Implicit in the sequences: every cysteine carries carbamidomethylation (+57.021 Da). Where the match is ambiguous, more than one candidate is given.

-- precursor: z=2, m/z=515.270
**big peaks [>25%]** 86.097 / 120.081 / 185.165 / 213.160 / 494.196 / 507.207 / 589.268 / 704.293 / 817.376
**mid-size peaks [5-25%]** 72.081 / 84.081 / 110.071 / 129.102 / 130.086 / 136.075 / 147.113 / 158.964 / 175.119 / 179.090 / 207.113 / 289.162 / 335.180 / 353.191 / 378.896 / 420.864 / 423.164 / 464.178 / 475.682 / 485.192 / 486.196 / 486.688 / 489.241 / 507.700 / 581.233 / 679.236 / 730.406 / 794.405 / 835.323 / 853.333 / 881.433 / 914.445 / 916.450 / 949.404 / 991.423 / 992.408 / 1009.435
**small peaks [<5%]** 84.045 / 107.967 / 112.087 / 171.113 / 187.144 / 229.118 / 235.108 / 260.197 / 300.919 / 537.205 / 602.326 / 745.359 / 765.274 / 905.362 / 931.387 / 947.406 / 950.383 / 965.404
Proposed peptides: {"IVIDNGENR": "almost certain"}
PTMs: none
Formula: C42H72N14O16
Theoretical neutral mass: 1028.5251 Da
Backbone bonds with an ion: 6 of 8
Taxon: Nitrososphaera viennensis
Matched peaks:
175.119 → y1
289.162 → y2
589.268 → y5
704.293 → y6
817.376 → y7
916.450 → y8
213.160 → b2
185.165 → a2
229.118 → ID internal
72.081 → V immonium
84.045 → E-H2O immonium
86.097 → L/I immonium
112.087 → R-NH3 immonium

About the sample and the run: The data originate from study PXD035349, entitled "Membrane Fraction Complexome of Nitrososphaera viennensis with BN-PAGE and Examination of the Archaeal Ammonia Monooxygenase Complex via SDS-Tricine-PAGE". The sample under study is from Nitrososphaera viennensis EN76. Sample details: strain: EN76; material: membrane fraction; medium: freshwater medium with ammonium chloride and pyruvate; setting: continuous bioreactor culture; extract: n-dodecyl-beta-D-maltoside solubilised membrane proteins, gel bands. The proteins had been digested by trypsin. The data come from Q Exactive HF. These are deconvoluted peaks, so an ion of higher charge, the precursor included, can appear at its 1+ m/z.